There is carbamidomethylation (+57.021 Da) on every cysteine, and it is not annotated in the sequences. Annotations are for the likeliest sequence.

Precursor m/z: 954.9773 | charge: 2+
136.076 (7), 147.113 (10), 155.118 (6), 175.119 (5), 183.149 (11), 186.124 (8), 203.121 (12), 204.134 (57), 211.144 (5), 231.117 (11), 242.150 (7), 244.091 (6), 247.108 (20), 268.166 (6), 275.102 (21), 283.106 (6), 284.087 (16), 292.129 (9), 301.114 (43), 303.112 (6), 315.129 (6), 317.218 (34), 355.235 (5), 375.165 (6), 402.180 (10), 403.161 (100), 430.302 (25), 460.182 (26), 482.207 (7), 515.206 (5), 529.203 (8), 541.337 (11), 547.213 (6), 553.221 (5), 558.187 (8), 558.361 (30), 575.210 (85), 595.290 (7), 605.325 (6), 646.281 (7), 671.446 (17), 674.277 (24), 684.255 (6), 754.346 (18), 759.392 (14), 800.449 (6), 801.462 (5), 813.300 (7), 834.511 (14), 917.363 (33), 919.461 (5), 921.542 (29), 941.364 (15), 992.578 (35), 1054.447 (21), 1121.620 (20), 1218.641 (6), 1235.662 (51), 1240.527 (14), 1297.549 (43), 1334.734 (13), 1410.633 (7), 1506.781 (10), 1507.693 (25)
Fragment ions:
147.11,y1 +K
204.13,y2 +G
317.22,y3 +L
430.30,y4 +L
558.36,y5 +Q
671.45,y6 +I
834.51,y7 +Y
921.54,y8 +S
992.58,y9 +A
1121.62,y10 +E
1235.66,y11 +N
1334.73,y12 +V
1506.78,y14 +GD
275.10,b2 +(pyro)-QY
403.16,b3 +Q
460.18,b4 +G
575.21,b5 +D
674.28,b6 +V
917.36,b8 +NE
186.12,y2-H2O
541.34,y5-NH3
1218.64,y11-NH3
558.19,b5-NH3
247.11,a2
375.17,a3
547.21,a5
646.28,a6
242.15,internal-IQ
244.09,internal-NE
292.13,internal-YQ
301.11,internal-QGD
315.13,internal-NEA
355.24,internal-IQL
136.08,Imm-Y
Sequence: (pyro)-QYQGDVNEASYIQLLGK
Match probability: 90%
Modifications: cyclisation to pyroglutamate on the N-terminus; Precursor error: +7.1 ppm; Matched intensity: 71%; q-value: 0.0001; Species: Psylliodes chrysocephalus; Order not shown by the fragments: Q1-Y2
Another precursor seems to contribute: VMGNPIGWLQEMCMSR, 2+, precursor 954.93. Ions: y1 175.12, b2 231.12, b4 402.18, y4 553.22, y6 813.30, y7 941.36, y8 1054.45, y9 1240.53, y10 1297.55, y11 1410.63, y12 1507.69

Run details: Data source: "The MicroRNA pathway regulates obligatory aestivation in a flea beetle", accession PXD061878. Taxon: Psylliodes chrysocephalus. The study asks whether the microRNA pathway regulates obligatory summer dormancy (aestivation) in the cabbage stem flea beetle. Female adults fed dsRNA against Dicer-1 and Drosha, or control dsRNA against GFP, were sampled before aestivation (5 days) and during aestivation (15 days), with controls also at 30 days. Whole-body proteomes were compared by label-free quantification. Experimental condition: material: whole body, adult females (pool of 4). Protease: trypsin. Setup: Q Exactive, HCD.